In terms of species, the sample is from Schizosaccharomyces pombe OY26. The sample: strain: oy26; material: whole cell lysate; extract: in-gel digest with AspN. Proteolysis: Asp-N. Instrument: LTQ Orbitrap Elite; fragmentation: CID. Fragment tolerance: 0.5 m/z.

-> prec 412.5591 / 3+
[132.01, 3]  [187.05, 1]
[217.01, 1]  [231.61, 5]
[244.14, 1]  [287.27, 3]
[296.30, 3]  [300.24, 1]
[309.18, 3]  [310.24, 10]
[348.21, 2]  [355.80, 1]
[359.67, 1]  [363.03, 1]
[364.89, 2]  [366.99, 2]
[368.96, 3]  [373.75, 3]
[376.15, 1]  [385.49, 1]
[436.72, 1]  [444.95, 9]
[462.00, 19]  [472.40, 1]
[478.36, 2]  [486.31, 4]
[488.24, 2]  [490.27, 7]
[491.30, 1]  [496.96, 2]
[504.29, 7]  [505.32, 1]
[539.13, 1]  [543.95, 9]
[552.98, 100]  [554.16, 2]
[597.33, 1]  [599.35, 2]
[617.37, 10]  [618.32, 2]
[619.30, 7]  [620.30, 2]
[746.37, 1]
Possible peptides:
- DKFVEIRSEL | 0.99
Chemical formula: C55H90N14O18; Calculated mass: 1234.6558 Da; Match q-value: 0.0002; Taxon: Schizosaccharomyces pombe; Precursor neutral mass: 1234.655 Da; Residues whose order the peaks leave open: D1-K2, F3-V4, S8-E9
Fragment annotation:
y(1): 132.01
y(5)(2+): 309.18
b(5)(2+): 310.24
y(6)(2+): 373.75
b(7)(2+): 444.95
y(4)-H2O: 486.31
b(4): 490.27
b(4)+i: 491.30
y(8)(2+): 496.96
y(4): 504.29
y(4)+i: 505.32
b(9)-H2O(2+): 543.95
b(9)(2+): 552.98
y(5)-H2O: 599.35
y(5): 617.37
y(5)+i: 618.32
b(5): 619.30
b(5)+i: 620.30
y(6): 746.37